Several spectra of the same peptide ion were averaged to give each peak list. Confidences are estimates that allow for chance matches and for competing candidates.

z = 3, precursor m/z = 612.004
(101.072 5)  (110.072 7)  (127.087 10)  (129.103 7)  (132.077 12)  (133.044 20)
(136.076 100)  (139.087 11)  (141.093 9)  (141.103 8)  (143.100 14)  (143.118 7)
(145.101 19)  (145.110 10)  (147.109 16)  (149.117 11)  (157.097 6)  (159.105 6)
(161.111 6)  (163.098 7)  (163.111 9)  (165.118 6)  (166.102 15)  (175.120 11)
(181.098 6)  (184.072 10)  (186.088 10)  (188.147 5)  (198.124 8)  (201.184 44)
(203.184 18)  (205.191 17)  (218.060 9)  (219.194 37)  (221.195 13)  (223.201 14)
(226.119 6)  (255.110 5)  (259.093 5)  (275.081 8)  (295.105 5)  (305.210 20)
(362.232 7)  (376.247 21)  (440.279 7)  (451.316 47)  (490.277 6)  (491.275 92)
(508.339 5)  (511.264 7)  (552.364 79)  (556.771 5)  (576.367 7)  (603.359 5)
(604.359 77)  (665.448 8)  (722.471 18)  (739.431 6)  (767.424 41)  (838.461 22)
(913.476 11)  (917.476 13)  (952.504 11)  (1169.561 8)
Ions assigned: 451.32 is y1+ +K(+304.21), 552.36 is y2+ +T, 665.45 is y3+ +I, 722.47 is y4+ +G, 376.25 is b1+ +(+304.21)-A, 491.28 is b2+ +D, 604.36 is b3+ +I, 767.42 is b4+ +Y, 838.46 is b5+ +A, 952.50 is b6+ +N, 1169.56 is b8+ +C(+57.02)G, 576.37 is a3+, 739.43 is a4+, 186.09 is int. AN, 218.06 is int. C(+57.02)G, 275.08 is int. NC(+57.02), 133.04 is C(cam) immonium, 136.08 is Y immonium, 305.21 is intact tag
Best candidate: (+304.21)-ADIYANC(+57.02)GITK(+304.21), probability 0.99
PTMs: an iTRAQ 8-plex tag on the N-terminus, carbamidomethylation on C7 and an iTRAQ 8-plex tag on K11; Molecular formula: C66[13C]14H132N20[15N]2O24S; Matched intensity: 56%; Bond coverage: 10 of 10; Protein: Phosphopentomutase (deoB, P0A6K6); Protein positions: 261-271; Protein's organism: Escherichia coli; Order taken from the database: none

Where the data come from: Sample origin: Escherichia coli. The data were collected using HCD fragmentation.